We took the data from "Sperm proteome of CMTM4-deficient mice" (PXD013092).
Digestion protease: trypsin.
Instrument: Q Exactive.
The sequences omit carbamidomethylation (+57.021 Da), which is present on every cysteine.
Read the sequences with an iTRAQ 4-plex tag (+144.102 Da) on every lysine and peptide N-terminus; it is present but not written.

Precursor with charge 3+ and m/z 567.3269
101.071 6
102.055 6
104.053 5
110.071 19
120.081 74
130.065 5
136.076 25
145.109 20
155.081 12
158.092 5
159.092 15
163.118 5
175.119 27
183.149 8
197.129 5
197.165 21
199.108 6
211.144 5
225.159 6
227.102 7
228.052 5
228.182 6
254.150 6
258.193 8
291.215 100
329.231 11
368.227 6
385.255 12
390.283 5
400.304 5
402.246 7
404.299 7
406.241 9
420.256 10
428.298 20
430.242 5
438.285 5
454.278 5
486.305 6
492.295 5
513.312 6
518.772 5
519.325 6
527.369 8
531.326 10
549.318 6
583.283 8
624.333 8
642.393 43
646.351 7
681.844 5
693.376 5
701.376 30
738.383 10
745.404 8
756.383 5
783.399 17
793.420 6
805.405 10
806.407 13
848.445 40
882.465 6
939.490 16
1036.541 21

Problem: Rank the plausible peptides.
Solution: LAVVDPLFGMQPIR
Assignment confidence: 99%

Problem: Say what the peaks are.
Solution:
y(1) 175.12
y(3) 385.26
y(4) 513.31
y(6) 701.38
y(7) 848.45
b(1) 258.19
b(2) 329.23
b(3) 428.30
b(4) 527.37
b(5) 642.39
y(1)-NH3 158.09
y(3)-NH3 368.23
a(3) 400.30
Q immonium 101.07
M immonium 104.05
F immonium 120.08
whole tag 145.11